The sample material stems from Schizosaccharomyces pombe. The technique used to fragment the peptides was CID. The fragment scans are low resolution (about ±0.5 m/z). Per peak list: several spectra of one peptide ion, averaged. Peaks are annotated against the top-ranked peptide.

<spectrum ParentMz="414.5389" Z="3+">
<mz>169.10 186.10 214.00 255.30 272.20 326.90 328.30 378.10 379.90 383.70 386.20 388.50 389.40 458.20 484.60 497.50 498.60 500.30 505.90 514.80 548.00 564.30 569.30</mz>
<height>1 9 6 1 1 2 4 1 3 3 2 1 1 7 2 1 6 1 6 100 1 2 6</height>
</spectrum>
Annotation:
186.10  a2
214.00  b2
458.20  y7++
505.90  y8-H2O++
514.80  y8++
564.30  y9++
Hits:
* NVLDHYNNPR (prob. 99%)
Formula: C53H80N18O17
Cleavages seen: 3 of 9
Source protein: Iron sulfur cluster assembly protein 1, mitochondrial (isu1, Q9UTC6)
Taxon: Schizosaccharomyces pombe
Order not shown by the fragments: D4-R10